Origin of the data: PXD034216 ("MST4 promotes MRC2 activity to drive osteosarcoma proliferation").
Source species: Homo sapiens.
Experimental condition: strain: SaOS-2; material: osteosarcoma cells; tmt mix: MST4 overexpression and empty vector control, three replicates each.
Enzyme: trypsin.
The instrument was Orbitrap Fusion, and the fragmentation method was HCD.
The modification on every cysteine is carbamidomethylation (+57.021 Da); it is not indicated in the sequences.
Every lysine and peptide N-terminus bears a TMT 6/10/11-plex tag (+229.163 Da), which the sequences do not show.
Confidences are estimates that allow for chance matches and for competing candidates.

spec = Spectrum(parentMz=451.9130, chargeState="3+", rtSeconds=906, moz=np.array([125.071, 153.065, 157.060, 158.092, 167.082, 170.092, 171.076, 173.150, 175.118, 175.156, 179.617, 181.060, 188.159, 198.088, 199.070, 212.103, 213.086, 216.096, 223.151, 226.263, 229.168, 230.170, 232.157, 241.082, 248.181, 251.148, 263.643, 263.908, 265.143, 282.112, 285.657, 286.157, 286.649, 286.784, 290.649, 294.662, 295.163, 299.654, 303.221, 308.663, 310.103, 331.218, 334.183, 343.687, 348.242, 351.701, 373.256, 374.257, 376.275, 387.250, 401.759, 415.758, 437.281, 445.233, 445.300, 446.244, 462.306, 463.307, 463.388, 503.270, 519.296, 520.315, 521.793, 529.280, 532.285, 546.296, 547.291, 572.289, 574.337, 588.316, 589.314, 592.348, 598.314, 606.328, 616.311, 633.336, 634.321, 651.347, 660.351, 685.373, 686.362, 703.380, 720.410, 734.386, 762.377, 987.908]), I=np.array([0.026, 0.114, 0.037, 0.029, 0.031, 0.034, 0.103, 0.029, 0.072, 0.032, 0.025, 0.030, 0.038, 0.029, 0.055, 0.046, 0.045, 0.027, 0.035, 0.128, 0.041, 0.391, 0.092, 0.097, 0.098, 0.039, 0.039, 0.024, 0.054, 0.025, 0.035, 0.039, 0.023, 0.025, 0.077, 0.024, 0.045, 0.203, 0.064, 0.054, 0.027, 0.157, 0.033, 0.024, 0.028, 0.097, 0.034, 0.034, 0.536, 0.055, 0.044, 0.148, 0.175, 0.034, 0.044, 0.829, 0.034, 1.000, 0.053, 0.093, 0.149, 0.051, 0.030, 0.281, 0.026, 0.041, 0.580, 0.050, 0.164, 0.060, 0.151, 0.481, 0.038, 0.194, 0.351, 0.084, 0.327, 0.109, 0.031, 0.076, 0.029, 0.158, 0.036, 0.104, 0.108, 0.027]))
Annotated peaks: int. SQ-H2O at 198.088, int. SQ at 216.096, y2-H2O^2 at 223.151, tag ion at 230.170, y2^2 at 232.157, a1 at 303.221, b1 at 331.218, y4-H2O^2 at 351.701, y1 at 376.275, y2-H2O at 445.300, b2 at 446.244, y2 at 463.307, a3 at 519.296, b3-H2O at 529.280, b3 at 547.291, y3-H2O at 574.337, y3 at 592.348, a4 at 606.328, b4-H2O at 616.311, b4 at 634.321, y4-NH3 at 703.380, y4 at 720.410, a5 at 734.386, b5 at 762.377
Possible identities:
* TDTSQESK - 99%
Elemental formula: C50[13C]8H98N12[15N]2O22
Precursor mass error: -1.3 ppm
Matched intensity: 64%
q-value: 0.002
Observed mass: 1352.717 Da
Order not shown by the fragments: none